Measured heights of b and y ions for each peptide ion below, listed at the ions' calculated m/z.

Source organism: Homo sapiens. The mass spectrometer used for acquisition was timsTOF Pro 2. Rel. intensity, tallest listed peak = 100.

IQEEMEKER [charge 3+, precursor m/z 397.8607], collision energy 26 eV
- (242.150 22%) <b2>
- (281.153 17%) <y4++>
- (304.162 33%) <y2>
- (346.673 20%) <y5++>
- (371.193 14%) <b3>
- (411.195 14%) <y6++>
- (432.257 92%) <y3>
- (475.716 14%) <y7++>
- (500.235 34%) <b4>
- (561.299 93%) <y4>
- (692.340 100%) <y5>
- (821.382 51%) <y6>
- (950.425 31%) <y7>

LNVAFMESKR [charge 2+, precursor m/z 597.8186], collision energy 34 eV
- (228.134 51%) <b2>
- (327.203 42%) <b3>
- (390.246 81%) <y3>
- (519.289 66%) <y4>
- (545.308 47%) <b5>
- (650.329 73%) <y5>
- (797.397 100%) <y6>
- (868.435 57%) <y7>
- (967.503 48%) <y8>
- (1081.546 56%) <y9>

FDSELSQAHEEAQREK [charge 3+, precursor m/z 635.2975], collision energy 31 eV
- (263.103 10%) <b2>
- (350.135 12%) <b3>
- (432.257 12%) <y3>
- (479.177 16%) <b4>
- (508.228 5%) <b9++>
- (513.752 31%) <y8++>
- (549.270 10%) <y9++>
- (560.315 14%) <y4>
- (592.261 20%) <b5>
- (613.300 17%) <y10++>
- (631.352 16%) <y5>
- (656.816 74%) <y11++>
- (679.293 13%) <b6>
- (713.358 57%) <y12++>
- (760.395 22%) <y6>
- (777.879 10%) <y13++>
- (814.869 10%) <b14++>
- (821.395 100%) <y14++>
- (878.389 12%) <b8>
- (878.908 60%) <y15++>
- (879.390 9%) <b15++>
- (889.437 15%) <y7>
- (1015.448 7%) <b9>
- (1026.496 13%) <y8>
- (1097.533 9%) <y9>
- (1225.592 2%) <y10>
- (1312.624 4%) <y11>

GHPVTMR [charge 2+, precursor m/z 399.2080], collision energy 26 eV
- (306.159 25%) <y2>
- (391.209 13%) <b4>
- (407.207 17%) <y3>
- (506.276 42%) <y4>
- (603.328 100%) <y5>

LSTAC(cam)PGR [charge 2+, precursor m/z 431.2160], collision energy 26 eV
- (302.171 27%) <b3>
- (329.193 56%) <y3>
- (489.224 38%) <y4>
- (560.261 71%) <y5>
- (661.309 74%) <y6>
- (748.341 100%) <y7>

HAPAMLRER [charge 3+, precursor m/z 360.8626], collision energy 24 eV
- (388.216 46%) <y6++>
- (436.742 63%) <y7++>
- (460.263 11%) <y3>
- (472.261 100%) <y8++>
- (573.347 34%) <y4>
- (621.318 10%) <b6>
- (704.387 46%) <y5>
- (775.424 39%) <y6>
- (777.419 16%) <b7>
- (872.477 14%) <y7>

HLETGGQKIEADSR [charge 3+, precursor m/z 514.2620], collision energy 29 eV
- (251.150 27%) <b2>
- (262.151 41%) <y2>
- (362.175 17%) <b7++>
- (377.178 7%) <y3>
- (380.193 14%) <b3>
- (409.722 30%) <y7++>
- (426.222 17%) <b8++>
- (448.215 32%) <y4>
- (473.751 14%) <y8++>
- (481.241 20%) <b4>
- (482.764 37%) <b9++>
- (502.262 19%) <y9++>
- (530.773 70%) <y10++>
- (538.262 4%) <b5>
- (547.285 18%) <b10++>
- (577.258 100%) <y5>
- (581.297 23%) <y11++>
- (595.283 34%) <b6>
- (640.318 19%) <b12++>
- (645.818 25%) <y12++>
- (690.342 46%) <y6>
- (702.360 20%) <y13++>
- (723.342 57%) <b7>
- (818.437 14%) <y7>
- (851.437 6%) <b8>
- (946.495 10%) <y8>
- (1003.517 12%) <y9>
- (1060.538 12%) <y10>
- (1161.586 2%) <y11>

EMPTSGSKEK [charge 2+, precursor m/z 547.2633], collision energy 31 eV
- (261.090 76%) <b2>
- (491.282 85%) <y4>
- (548.304 82%) <y5>
- (635.336 100%) <y6>
- (690.276 20%) <b7>
- (736.384 84%) <y7>
- (833.436 89%) <y8>

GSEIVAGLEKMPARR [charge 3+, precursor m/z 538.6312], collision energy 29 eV
- (274.103 6%) <b3>
- (379.726 6%) <y6++>
- (387.187 6%) <b4>
- (444.248 11%) <y7++>
- (486.256 6%) <b5>
- (499.310 4%) <y4>
- (500.790 7%) <y8++>
- (529.300 36%) <y9++>
- (564.819 100%) <y10++>
- (606.818 7%) <b12++>
- (614.314 3%) <b7>
- (614.353 89%) <y11++>
- (630.350 10%) <y5>
- (670.895 43%) <y12++>
- (720.387 7%) <b14++>
- (727.398 5%) <b8>
- (735.417 28%) <y13++>
- (758.445 10%) <y6>
- (887.488 12%) <y7>
- (1000.572 1%) <y8>
- (1057.594 5%) <y9>
- (1128.631 4%) <y10>
- (1227.699 4%) <y11>

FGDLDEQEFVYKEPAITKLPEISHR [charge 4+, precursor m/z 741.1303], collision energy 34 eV
- (205.097 11%) <b2>
- (320.124 21%) <b3>
- (369.698 21%) <y6++>
- (399.210 7%) <y3>
- (426.240 4%) <y7++>
- (433.208 6%) <b4>
- (490.288 12%) <y8++>
- (512.294 9%) <y4>
- (540.812 21%) <y9++>
- (548.235 16%) <b5>
- (597.354 11%) <y10++>
- (632.872 8%) <y11++>
- (641.337 20%) <y5>
- (677.278 11%) <b6>
- (681.399 17%) <y12++>
- (738.389 100%) <y6>
- (745.920 10%) <y13++>
- (800.862 5%) <b13++>
- (805.336 3%) <b7>
- (809.967 6%) <y14++>
- (851.473 12%) <y7>
- (884.907 8%) <b15++>
- (891.499 13%) <y15++>
- (934.379 6%) <b8>
- (941.033 10%) <y16++>
- (941.449 4%) <b16++>
- (979.568 12%) <y8>
- (991.973 7%) <b17++>
- (1014.568 10%) <y17++>
- (1056.020 6%) <b18++>
- (1079.089 17%) <y18++>
- (1080.616 5%) <y9>
- (1081.447 7%) <b9>
- (1112.562 9%) <b19++>
- (1143.118 13%) <y19++>
- (1180.516 6%) <b10>
- (1193.700 4%) <y10>
- (1207.639 3%) <y20++>
- (1361.790 1%) <y12>
- (1490.833 7%) <y13>

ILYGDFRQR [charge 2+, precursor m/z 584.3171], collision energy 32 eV
- (227.175 10%) <b2>
- (303.178 100%) <y2>
- (447.260 57%) <b4>
- (562.287 52%) <b5>
- (606.347 80%) <y4>
- (721.374 23%) <y5>
- (778.395 49%) <y6>
- (865.457 66%) <b7>
- (941.459 27%) <y7>